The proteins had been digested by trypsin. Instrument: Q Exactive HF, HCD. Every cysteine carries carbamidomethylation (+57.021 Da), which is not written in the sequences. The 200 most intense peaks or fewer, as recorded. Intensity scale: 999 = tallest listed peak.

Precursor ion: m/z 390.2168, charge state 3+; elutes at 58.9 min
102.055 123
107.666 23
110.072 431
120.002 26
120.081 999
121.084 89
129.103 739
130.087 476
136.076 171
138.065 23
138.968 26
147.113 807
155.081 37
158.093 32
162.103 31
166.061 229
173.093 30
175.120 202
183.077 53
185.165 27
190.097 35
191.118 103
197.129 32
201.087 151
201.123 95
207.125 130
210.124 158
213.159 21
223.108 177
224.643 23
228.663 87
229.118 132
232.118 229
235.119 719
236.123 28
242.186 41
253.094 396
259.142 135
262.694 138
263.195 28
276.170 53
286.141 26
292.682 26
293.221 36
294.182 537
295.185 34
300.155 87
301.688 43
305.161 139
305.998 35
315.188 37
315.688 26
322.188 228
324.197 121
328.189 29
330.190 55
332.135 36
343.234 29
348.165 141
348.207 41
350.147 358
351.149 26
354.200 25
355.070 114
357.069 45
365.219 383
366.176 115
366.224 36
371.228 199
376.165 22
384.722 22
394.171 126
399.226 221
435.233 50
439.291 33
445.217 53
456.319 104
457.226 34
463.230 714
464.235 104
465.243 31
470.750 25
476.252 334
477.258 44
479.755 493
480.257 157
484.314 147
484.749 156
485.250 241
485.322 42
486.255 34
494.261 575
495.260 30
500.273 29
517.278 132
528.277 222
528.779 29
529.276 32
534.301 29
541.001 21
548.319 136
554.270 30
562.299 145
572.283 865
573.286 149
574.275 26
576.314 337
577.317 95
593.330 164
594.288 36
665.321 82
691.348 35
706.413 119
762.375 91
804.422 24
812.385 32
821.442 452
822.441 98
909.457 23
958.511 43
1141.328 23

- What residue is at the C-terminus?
  K = lysine.

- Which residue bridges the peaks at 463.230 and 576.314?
  Delta = 113.084; match: leucine or isoleucine (L/I) (residue mass 113.084).

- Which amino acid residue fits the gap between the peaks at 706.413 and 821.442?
  The gap equals 115.029 and corresponds to aspartate (D), which has a residue mass of 115.027.

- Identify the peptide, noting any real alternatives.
  * LPHDLVEAFK	secure, 99%

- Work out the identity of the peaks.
  102.055 = imm(E); 110.072 = imm(H); 120.081 = imm(F); 121.084 = imm(F) isotope; 129.103 = y1-H2O; 130.087 = y1-NH3; 147.113 = y1; 173.093 = EA-CO internal; 183.077 = EA-H2O internal; 185.165 = LV-CO internal; 201.087 = EA internal; 201.123 = DL-CO internal; 207.125 = PH-CO internal; 213.159 = LV internal; 229.118 = DL internal; 232.118 = b4^2+; 235.119 = PH internal; 236.123 = PH internal isotope; 253.094 = HD internal; 276.170 = y2-H2O; 294.182 = y2; 295.185 = y2 isotope; 300.155 = VEA internal; 328.189 = DLV internal; 330.190 = b3-H2O; 348.207 = b3; 350.147 = PHD internal; 351.149 = PHD internal isotope; 365.219 = y3; 366.176 = HDL internal; 366.224 = y3 isotope; 435.233 = a4; 445.217 = b4-H2O; 463.230 = b4; 464.235 = b4 isotope; 465.243 = HDLV internal; 470.750 = y8-H2O^2+; 476.252 = y4-H2O; 477.258 = y4-H2O isotope; 479.755 = y8^2+; 480.257 = y8^2+ isotope; 494.261 = y4; 495.260 = y4 isotope; 528.277 = y9^2+; 528.779 = y9^2+ isotope; 529.276 = y9^2+ 2nd isotope; 548.319 = a5; 562.299 = PHDLV internal; 576.314 = b5; 577.317 = b5 isotope; 593.330 = y5; 706.413 = y6; 804.422 = b7; 821.442 = y7; 822.441 = y7 isotope
Likely interfering peptide: IKEIISYFR (3+), giving 175.120 = y1; 242.186 = b2; 322.188 = y2; 371.228 = b3; 484.314 = b4; 485.250 = y3; 572.283 = y4